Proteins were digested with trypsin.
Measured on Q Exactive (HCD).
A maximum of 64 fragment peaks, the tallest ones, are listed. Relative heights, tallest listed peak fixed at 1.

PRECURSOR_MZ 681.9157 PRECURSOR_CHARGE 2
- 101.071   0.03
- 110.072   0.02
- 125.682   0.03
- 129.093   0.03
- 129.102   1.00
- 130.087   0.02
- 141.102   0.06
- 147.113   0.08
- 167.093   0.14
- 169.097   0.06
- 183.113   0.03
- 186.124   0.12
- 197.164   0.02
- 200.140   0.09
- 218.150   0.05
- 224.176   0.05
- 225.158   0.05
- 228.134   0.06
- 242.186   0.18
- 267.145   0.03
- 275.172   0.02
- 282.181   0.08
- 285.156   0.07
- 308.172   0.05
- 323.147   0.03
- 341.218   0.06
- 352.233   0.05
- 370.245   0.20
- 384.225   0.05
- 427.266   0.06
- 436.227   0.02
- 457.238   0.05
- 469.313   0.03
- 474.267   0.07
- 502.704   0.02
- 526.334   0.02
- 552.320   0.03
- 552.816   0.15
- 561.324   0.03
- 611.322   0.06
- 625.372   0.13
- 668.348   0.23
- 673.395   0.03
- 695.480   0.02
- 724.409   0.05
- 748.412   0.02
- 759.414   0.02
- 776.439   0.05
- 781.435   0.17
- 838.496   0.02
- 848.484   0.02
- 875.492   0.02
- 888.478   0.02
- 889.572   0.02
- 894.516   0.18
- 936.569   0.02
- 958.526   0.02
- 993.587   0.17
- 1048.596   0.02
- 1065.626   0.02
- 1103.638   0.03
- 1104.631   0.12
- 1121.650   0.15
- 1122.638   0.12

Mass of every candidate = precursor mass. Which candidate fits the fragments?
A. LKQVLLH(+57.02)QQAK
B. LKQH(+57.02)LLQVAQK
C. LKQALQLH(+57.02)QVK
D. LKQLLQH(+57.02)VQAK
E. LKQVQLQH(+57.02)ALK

Answer: A
Ion matches (b and y): 14 for A, 8 for B, 7 for C, 8 for D and 11 for E.

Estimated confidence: 90%
Assignments: 147.113 (y1); 218.150 (y2); 474.267 (y4); 668.348 (y5); 781.435 (y6); 894.516 (y7); 993.587 (y8); 1121.650 (y9); 561.324 (y9²⁺); 625.372 (y10²⁺); 242.186 (b2); 370.245 (b3); 469.313 (b4); 695.480 (b6); 129.102 (y1-H2O); 130.087 (y1-NH3); 200.140 (y2-H2O); 457.238 (y4-NH3); 552.816 (y9-NH3²⁺); 224.176 (b2-H2O); 225.158 (b2-NH3); 352.233 (b3-H2O); 673.395 (p-NH3²⁺); 228.134 (int(QV)); 308.172 (int(LH(+57.02))); 323.147 (int(H(+57.02)Q)); 341.218 (int(QVL)); 436.227 (int(LH(+57.02)Q)); 101.071 (imm(Q)); 110.072 (imm(H))